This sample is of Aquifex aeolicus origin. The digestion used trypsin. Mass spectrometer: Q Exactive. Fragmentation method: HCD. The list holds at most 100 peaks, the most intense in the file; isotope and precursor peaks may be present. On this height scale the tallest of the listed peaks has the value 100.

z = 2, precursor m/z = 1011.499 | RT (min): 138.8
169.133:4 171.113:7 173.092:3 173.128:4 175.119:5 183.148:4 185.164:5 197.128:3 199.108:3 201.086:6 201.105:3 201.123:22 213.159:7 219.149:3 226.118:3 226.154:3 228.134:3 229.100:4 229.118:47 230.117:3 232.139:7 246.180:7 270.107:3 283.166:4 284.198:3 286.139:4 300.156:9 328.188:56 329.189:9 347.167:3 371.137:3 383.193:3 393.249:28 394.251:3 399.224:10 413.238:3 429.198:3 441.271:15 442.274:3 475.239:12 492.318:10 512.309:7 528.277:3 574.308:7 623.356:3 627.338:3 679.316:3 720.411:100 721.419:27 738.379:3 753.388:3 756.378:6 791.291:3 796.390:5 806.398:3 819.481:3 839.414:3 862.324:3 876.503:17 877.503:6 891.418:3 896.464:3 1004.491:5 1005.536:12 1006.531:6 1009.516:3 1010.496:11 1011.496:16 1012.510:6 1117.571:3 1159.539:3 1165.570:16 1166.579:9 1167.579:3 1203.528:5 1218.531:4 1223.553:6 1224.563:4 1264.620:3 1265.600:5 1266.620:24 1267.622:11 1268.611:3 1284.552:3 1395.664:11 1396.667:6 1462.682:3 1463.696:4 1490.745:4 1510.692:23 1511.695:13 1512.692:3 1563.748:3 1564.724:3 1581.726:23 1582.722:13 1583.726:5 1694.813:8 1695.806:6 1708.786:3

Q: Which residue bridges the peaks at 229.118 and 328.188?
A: For a gap of 99.070, the match is valine (V), with residue mass 99.068.

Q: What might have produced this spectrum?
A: DLVLADETC[Carbamidomethyl]EGVPMVFVK (99%)

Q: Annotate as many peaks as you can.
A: 169.133 = int. VP-CO; 185.164 = int. LV-CO; 197.128 = int. VP; 201.105 = int. PM-CO; 201.123 = a2; 213.159 = int. LV; 229.100 = int. PM; 229.118 = b2; 246.180 = y2; 284.198 = int. VLA; 286.139 = int. EGV; 300.156 = int. LAD; 328.188 = b3; 329.189 = b3 isotope; 383.193 = int. EGVP; 393.249 = y3; 394.251 = y3 isotope; 399.224 = int. VLAD; 429.198 = int. LADE; 441.271 = b4; 442.274 = b4 isotope; 475.239 = int. PMVF; 492.318 = y4; 512.309 = b5; 574.308 = int. PMVFV; 623.356 = y5; 627.338 = b6; 720.411 = y6; 721.419 = y6 isotope; 756.378 = b7; 819.481 = y7; 839.414 = b8-H2O; 876.503 = y8; 877.503 = y8 isotope; 1005.536 = y9; 1006.531 = y9 isotope; 1011.496 = prec++; 1165.570 = y10; 1166.579 = y10 isotope; 1167.579 = y10 2nd isotope; 1203.528 = b11; 1266.620 = y11; 1267.622 = y11 isotope; 1395.664 = y12; 1396.667 = y12 isotope; 1510.692 = y13; 1511.695 = y13 isotope; 1512.692 = y13 2nd isotope; 1581.726 = y14; 1582.722 = y14 isotope; 1583.726 = y14 2nd isotope; 1694.813 = y15; 1695.806 = y15 isotope

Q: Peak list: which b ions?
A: b2, b3, b4, b5, b6, b7 and b11.

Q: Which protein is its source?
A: Penicillin-binding protein 1A (mrcA, O66874), residues 691 to 708.

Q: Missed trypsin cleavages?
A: None.

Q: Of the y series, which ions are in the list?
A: y2, y3, y4, y5, y6, y7, y8, y9, y10, y11, y12, y13, y14 and y15.